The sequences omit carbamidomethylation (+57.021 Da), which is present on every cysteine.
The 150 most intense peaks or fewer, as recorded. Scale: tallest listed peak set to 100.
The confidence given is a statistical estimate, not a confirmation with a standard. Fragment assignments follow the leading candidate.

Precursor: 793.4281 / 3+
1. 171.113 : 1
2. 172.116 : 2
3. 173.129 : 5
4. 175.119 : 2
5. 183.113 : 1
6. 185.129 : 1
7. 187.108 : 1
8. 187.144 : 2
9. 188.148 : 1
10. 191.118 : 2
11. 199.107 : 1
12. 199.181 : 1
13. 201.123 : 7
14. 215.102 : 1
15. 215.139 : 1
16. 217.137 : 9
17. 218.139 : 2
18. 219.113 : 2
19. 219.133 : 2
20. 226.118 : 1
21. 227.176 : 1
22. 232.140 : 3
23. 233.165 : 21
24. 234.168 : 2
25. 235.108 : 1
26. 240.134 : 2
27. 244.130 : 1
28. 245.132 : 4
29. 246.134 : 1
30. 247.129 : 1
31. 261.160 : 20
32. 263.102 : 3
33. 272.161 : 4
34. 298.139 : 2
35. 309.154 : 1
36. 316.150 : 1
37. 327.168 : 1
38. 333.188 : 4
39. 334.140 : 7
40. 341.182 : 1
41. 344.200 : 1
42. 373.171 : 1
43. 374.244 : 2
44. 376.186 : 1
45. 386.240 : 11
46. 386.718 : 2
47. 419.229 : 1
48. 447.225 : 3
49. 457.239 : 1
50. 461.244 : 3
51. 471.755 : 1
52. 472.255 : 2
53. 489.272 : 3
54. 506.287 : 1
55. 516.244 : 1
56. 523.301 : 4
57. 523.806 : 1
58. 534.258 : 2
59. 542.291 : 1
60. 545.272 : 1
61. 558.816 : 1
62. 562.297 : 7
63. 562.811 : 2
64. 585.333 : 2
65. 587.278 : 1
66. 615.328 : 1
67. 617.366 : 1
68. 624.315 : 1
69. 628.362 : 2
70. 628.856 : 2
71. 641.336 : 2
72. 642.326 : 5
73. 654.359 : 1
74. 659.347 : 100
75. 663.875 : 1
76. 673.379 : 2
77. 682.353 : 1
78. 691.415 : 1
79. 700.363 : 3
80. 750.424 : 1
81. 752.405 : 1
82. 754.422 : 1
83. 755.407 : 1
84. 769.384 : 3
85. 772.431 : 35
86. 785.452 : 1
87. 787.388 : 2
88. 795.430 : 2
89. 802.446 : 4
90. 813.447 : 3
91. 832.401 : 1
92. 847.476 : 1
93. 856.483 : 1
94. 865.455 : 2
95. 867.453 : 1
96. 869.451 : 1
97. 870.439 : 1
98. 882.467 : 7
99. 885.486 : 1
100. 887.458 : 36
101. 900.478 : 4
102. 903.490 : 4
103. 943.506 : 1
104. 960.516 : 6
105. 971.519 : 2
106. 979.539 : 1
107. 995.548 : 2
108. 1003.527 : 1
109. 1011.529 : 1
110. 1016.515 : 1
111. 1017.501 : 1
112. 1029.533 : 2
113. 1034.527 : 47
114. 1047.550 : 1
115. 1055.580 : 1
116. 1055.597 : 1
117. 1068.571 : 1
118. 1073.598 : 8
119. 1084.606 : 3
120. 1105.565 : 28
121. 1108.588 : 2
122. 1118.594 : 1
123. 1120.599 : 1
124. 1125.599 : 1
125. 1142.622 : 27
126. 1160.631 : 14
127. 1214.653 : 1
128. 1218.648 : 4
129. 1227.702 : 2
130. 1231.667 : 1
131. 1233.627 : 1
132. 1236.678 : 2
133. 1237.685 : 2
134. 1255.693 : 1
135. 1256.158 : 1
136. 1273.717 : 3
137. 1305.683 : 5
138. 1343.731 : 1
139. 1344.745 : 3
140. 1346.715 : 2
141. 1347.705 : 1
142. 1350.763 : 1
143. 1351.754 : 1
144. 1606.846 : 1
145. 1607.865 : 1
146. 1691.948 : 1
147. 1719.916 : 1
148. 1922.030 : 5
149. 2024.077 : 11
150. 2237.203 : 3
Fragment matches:
171.113	GL internal
173.129	LS-CO internal
175.119	y1
183.113	LS-H2O internal
185.129	LA internal
191.118	AF-CO internal
199.107	PT internal
199.181	LL-CO internal
201.123	LS internal
219.113	AF internal
227.176	LL internal
232.140	y2
233.165	a2
234.168	a2 M+1
235.108	FD-CO internal
244.130	DK internal
261.160	b2
263.102	FD internal
272.161	TGL internal
309.154	PTQ-H2O internal
327.168	PTQ internal
333.188	y3
334.140	AFD internal
374.244	b3
376.186	FDL internal
386.718	y7 2+
419.229	SLAF internal
447.225	LAFD internal
461.244	y4
471.755	b9-H2O 2+
472.255	b9-H2O 2+ M+1
489.272	b4
545.272	y5-NH3
562.297	y5
617.366	b5
628.362	b12-H2O 2+
641.336	y6-H2O
642.326	y6-NH3
659.347	y6
663.875	b13-H2O 2+
754.422	y7-H2O
755.407	y7-NH3
772.431	y7
802.446	b7
869.451	y8-H2O
870.439	y8-NH3
885.486	b8-H2O
887.458	y8
900.478	b17-NH3 2+
903.490	b8
960.516	b9
1016.515	y9-H2O
1017.501	y9-NH3
1034.527	y9
1055.580	b10-H2O
1073.598	b10
1105.565	y10
1142.622	b11-H2O
1160.631	b11
1218.648	y11
1255.693	b12-H2O
1273.717	b12
1305.683	y12
1344.745	b13
1606.846	b15
Possible peptides:
1. FLLDKGQTGLSLAFDLPTQTGR, 99%
Theoretical neutral mass: 2377.2642 Da
Matched intensity: 76%
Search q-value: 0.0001
Protein match: Methylmalonyl-CoA mutase, large subunit (mut, A0A060HUM7)
Species: Nitrososphaera viennensis

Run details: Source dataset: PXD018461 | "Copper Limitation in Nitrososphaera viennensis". The biological material was derived from Nitrososphaera viennensis EN76. Experimental condition: strain: EN76; material: cells; treatment: copper limitation (TETA chelator); time: 13 days; extract: TRIzol protein extract. Protein cleavage by trypsin. Instrument used: Q Exactive Plus. Note that fragments of known charge are reported as if singly charged.